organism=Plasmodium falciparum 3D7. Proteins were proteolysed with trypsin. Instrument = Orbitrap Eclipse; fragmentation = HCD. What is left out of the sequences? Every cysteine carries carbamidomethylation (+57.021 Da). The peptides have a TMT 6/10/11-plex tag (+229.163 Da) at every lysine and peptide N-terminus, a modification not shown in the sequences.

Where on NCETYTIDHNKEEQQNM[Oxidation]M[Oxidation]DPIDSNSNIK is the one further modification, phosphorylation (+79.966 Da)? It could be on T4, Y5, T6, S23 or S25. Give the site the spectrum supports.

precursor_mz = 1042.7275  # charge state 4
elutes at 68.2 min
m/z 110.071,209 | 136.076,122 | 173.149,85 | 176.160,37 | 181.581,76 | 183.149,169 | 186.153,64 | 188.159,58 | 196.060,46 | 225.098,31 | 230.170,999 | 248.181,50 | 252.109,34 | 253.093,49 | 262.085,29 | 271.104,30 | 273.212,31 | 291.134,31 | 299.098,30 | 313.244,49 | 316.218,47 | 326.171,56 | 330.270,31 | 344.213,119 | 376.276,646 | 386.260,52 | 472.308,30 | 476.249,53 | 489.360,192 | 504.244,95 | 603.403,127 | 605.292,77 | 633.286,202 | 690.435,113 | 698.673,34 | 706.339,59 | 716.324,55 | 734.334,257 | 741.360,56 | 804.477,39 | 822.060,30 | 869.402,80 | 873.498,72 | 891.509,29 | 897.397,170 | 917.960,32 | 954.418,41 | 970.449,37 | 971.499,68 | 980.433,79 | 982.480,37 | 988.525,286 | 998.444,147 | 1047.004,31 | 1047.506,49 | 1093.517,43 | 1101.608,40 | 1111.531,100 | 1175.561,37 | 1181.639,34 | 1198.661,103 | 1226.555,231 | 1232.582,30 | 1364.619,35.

Modification at S23 explains y(4) at 690.435 and y(5) at 804.477; modification at S25 does not. A fit to b(6) at 998.444, b(7) at 1111.531 and b(8) at 1226.555 is obtained with S23 and not with T6. S23 fits b(6) at 998.444, b(7) at 1111.531 and b(8) at 1226.555; the alternative, Y5, fails to. So it is S23: NCETYTIDHNKEEQQNM[Oxidation]M[Oxidation]DPIDS[Phospho]NSNIK.

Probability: 0.99
Fragment annotation: immonium H (110.071), immonium Y (136.076), DH-CO internal (225.098), tag ion (230.170), HN internal (252.109), DH internal (253.093), NM[Oxidation] internal (262.085), a(1) (316.218), DPI internal (326.171), b(1) (344.213), y(1) (376.276), NK internal (472.308), a(2) (476.249), y(2) (489.360), b(2) (504.244), y(3) (603.403), a(3) (605.292), b(3) (633.286), y(4) (690.435), y(10)^2 (706.339), b(4)-H2O (716.324), b(4) (734.334), y(5) (804.477), a(5) (869.402), y(6)-H3PO4 (873.498), b(5) (897.397), b(11)^2 (917.960), a(6) (970.449), b(6)-H2O (980.433), b(12)^2 (982.480), y(7)-H3PO4 (988.525), b(6) (998.444), b(13)^2 (1047.004), b(13)^2 iso1 (1047.506), b(7)-H2O (1093.517), y(8)-H3PO4 (1101.608), b(7) (1111.531), y(9)-H3PO4 (1198.661), b(8) (1226.555)